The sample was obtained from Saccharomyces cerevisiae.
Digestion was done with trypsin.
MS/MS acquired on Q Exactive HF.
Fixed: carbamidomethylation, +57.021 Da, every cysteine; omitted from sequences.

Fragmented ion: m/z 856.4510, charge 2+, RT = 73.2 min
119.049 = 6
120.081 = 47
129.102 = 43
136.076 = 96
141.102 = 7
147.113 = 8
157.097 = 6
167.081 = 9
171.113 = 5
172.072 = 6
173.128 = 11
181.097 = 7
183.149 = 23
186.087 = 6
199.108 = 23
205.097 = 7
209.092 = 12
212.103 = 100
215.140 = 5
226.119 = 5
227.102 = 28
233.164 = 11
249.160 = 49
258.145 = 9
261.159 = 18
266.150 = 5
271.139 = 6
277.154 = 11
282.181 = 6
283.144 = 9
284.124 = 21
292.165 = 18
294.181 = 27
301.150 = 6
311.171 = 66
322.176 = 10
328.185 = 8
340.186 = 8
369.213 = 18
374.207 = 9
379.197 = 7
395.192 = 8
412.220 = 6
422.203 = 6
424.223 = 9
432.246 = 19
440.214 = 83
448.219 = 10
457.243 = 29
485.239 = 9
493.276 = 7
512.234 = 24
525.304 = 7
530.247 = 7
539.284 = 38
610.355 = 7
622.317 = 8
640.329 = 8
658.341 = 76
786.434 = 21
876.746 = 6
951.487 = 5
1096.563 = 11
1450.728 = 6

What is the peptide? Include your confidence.
EPLYIFYKPEGLDK
Posterior probability: 0.99
Alternatives: none in contention

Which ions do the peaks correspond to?
immonium F 120.081 | y1-H2O 129.102 | immonium Y 136.076 | y1 147.113 | a2 199.108 | b2-H2O 209.092 | b2 227.102 | int(PEG) 284.124 | b3-H2O 322.176 | b3 340.186 | int(PLY) 374.207 | int(KPEG) 412.220 | int(YIF) 424.223 | y4 432.246 | b4-H2O 485.239 | int(PEGLD) 512.234 | y6-H2O 640.329 | y6 658.341 | y7 786.434 | y9 1096.563

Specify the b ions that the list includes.
b2 and b3.

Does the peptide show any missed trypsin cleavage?
Zero missed sites.